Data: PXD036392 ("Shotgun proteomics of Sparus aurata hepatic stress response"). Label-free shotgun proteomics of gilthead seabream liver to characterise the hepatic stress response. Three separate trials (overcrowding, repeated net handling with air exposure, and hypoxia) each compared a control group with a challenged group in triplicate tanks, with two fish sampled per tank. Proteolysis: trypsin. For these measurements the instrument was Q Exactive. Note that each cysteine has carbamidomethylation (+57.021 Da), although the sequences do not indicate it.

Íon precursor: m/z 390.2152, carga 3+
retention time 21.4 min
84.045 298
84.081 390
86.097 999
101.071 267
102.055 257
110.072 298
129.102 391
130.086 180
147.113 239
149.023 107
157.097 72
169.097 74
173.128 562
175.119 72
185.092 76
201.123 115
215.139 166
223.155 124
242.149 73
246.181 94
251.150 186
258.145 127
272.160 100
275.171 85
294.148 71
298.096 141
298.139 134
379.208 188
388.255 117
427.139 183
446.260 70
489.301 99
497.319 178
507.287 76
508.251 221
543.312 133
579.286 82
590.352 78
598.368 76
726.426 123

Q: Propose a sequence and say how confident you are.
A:
  HLGAEATTLQK	very strong, 99%

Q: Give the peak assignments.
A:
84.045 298 [Imm-E-H2O]
84.081 390 [Imm-K-NH3]
86.097 999 [Imm-L/I]
101.071 267 [Imm-Q]
102.055 257 [Imm-E]
110.072 298 [Imm-H]
129.102 391 [y1-H2O]
130.086 180 [y1-NH3]
147.113 239 [y1]
149.023 107 [?]
157.097 72 [?]
169.097 74 [?]
173.128 562 [?]
175.119 72 [?]
185.092 76 [?]
201.123 115 [?]
215.139 166 [internal TL]
223.155 124 [a2]
242.149 73 [internal LQ]
246.181 94 [?]
251.150 186 [b2]
258.145 127 [y2-NH3]
272.160 100 [?]
275.171 85 [y2]
294.148 71 [?]
298.096 141 [?]
298.139 134 [?]
379.208 188 [b4]
388.255 117 [y3]
427.139 183 [?]
446.260 70 [?]
489.301 99 [y4]
497.319 178 [?]
507.287 76 [y10-H2O^2]
508.251 221 [b5]
543.312 133 [?]
579.286 82 [b6]
590.352 78 [y5]
598.368 76 [?]
726.426 123 [?]

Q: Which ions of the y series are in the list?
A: y1, y2, y3, y4 and y5.

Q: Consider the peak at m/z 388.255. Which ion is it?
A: That's y3 at m/z 388.255, in other words the last 3 residues (LQK), charge 1+.